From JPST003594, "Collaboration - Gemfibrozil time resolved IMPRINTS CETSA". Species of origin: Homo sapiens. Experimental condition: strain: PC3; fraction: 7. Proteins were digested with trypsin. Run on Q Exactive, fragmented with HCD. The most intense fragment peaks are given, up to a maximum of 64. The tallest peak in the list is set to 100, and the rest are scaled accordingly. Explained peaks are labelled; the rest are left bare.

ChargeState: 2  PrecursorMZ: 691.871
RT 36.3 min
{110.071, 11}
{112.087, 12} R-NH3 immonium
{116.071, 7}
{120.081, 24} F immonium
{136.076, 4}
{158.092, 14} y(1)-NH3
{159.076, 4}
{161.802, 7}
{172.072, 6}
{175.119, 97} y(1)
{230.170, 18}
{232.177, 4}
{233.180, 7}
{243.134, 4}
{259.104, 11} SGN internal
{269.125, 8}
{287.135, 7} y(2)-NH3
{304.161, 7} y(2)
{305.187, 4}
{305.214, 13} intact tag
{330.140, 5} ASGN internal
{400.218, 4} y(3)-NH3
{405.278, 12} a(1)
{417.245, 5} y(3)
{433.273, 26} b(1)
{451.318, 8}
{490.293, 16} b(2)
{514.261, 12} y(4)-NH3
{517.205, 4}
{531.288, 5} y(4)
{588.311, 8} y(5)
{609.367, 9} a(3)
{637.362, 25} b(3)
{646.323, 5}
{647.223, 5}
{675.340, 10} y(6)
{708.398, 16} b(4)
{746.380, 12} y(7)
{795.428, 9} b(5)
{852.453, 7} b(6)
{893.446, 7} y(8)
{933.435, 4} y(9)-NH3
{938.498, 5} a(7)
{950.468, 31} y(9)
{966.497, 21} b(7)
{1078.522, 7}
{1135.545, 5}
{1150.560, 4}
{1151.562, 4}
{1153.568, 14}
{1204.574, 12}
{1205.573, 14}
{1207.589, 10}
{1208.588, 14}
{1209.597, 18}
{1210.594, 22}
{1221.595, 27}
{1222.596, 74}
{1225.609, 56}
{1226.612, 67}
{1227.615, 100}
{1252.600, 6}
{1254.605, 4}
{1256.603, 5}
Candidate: (tmtpro)-QGFASGNLER
Confidence: 99%
Alternative assignments: none
Theoretical neutral mass: 1381.7275 Da
Bonds covered: 9 of 9
Protein: Aspartate aminotransferase, cytoplasmic (GOT1, P17174)
Protein's organism: Homo sapiens
Measured neutral mass: 1381.727 Da
Specificity: one end was not made by the enzyme
Residues whose order the peaks leave open: none